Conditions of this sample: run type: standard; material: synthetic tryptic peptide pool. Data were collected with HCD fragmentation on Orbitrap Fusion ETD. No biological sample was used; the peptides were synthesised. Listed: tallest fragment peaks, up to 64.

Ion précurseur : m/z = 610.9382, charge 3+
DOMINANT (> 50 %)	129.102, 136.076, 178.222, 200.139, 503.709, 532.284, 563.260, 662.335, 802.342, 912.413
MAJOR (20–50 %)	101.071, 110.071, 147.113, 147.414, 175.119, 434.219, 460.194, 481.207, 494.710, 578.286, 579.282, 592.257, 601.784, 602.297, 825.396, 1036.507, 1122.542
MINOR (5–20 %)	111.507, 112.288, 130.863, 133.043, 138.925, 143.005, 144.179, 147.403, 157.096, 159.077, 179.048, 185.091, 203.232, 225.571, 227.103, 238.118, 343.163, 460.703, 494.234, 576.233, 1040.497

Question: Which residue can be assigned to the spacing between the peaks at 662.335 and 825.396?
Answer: The difference is 163.061, which corresponds to tyrosine (Y), residue mass 163.063.

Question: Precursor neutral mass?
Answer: 1829.793 Da = 3 × (m/z − 1.00728).

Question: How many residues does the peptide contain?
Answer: 14 residues.

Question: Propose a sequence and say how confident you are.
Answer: NIHEHC[Carbamidomethyl]QSYVEMQR
Confidence: 99%

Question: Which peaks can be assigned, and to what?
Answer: 175.119 (y1), 434.219 (y3), 563.260 (y4), 662.335 (y5), 825.396 (y6), 912.413 (y7), 1040.497 (y8), 802.342 (y12 2+), 494.234 (b4), 460.194 (b7 2+), 503.709 (b8 2+), 592.257 (y9-NH3 2+), 494.710 (b8-H2O 2+), 576.233 (b9-H2O 2+), 200.139 (a2), 101.071 (imm. Q), 110.071 (imm. H), 133.043 (imm. C(cam)), 136.076 (imm. Y), 460.703 (b7 2+ iso1)

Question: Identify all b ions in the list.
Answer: b4, b7 and b8.

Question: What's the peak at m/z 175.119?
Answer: m/z 175.119 is due to y1, that is, the last residue (R), charge 1+.